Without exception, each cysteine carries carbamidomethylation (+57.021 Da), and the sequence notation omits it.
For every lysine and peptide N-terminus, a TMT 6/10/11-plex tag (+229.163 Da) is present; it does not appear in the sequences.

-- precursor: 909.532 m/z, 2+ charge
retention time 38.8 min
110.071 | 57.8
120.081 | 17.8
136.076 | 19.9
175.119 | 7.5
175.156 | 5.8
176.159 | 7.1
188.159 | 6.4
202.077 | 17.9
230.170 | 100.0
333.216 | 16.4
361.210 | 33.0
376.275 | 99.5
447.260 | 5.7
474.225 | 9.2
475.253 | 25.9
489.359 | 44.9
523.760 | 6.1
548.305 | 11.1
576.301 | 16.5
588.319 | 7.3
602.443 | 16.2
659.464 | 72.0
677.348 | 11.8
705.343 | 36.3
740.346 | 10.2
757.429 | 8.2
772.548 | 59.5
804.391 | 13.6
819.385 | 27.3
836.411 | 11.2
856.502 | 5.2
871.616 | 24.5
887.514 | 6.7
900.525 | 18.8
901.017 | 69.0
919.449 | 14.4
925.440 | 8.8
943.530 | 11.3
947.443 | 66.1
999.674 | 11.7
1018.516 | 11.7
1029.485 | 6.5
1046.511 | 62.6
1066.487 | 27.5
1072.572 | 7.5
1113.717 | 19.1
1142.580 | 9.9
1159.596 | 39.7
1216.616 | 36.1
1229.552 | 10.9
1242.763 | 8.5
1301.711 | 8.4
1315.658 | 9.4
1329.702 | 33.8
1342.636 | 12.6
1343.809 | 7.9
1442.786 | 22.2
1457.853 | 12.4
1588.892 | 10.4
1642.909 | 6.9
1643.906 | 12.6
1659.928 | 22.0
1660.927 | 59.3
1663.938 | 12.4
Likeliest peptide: MNTENQVLGLIK (99%)
PTMs: only the fixed ones
Elemental formula: C74[13C]8H142N18[15N]2O23S
Calculated mass: 1817.0487 Da
What each peak is: [(230.170, "intact tag"), (333.216, "a1"), (361.210, "b1"), (376.275, "y1"), (447.260, "a2"), (475.253, "b2"), (489.359, "y2"), (548.305, "a3"), (576.301, "b3"), (602.443, "y3"), (659.464, "y4"), (677.348, "a4"), (705.343, "b4"), (772.548, "y5"), (819.385, "b5"), (871.616, "y6"), (900.525, "parent-18^2"), (901.017, "parent-17^2"), (919.449, "a6"), (947.443, "b6"), (999.674, "y7"), (1018.516, "a7"), (1029.485, "b7-17"), (1046.511, "b7"), (1113.717, "y8"), (1142.580, "b8-17"), (1159.596, "b8"), (1216.616, "b9"), (1242.763, "y9"), (1301.711, "a10"), (1329.702, "b10"), (1343.809, "y10"), (1442.786, "b11"), (1457.853, "y11")]

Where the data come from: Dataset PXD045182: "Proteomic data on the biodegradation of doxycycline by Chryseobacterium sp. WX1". This one is from Chryseobacterium sp. P567. The sample: strain: WX1; material: cells; time: 24 h; medium: doxycycline degradation medium. Digestion enzyme: trypsin. The spectra come from Orbitrap Exploris 480, and fragmentation was by HCD.